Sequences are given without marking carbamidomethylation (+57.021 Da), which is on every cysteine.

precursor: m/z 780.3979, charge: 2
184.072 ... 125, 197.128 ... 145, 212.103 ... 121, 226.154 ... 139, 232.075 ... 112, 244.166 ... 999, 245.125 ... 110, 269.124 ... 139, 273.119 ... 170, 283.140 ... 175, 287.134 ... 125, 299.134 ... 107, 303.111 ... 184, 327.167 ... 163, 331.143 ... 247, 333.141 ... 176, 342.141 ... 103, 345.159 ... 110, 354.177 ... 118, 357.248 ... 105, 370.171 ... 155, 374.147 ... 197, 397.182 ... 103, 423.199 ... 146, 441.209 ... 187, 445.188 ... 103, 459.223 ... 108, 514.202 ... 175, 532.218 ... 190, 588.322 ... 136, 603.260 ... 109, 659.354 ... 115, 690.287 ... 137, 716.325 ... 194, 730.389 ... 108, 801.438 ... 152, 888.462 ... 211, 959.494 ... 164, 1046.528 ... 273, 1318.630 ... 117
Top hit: AAVGSGASASAAACAIPK, probability 0.99
Chemical formula: C64H110N20O23S
Calculated mass: 1558.7773 Da
Share of listed intensity explained: 49%
Cleavages seen: 10 of 17
Protein match: NUP-1 protein (LMXM_31_3850, E9B3G3)
Residues: 3-20
Taxon: Leishmania mexicana
Annotated peaks:
* 226.154 = y2-H2O
* 244.166 = y2
* 273.119 = int GSGA
* 287.134 = int GASA
* 303.111 = int AAC
* 345.159 = int CAI
* 357.248 = y3
* 374.147 = int AAAC
* 588.322 = y5
* 659.354 = y6
* 730.389 = y7
* 801.438 = y8
* 888.462 = y9
* 959.494 = y10
* 1046.528 = y11
* 1318.630 = y15

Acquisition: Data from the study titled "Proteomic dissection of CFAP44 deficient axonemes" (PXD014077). organism=Leishmania mexicana MHOM/GT/2001/U1103. Recorded for this sample: strain: MHOM/GT/2001/U1103 Cas9 T7; material: flagellar skeletons (axonemes) of promastigotes; genotype: parental (Cas9 T7); extract: detergent- and salt-insoluble flagellar skeleton fraction. Protease for the digest: trypsin. Instrument used: Q Exactive. Fragmentation used: HCD.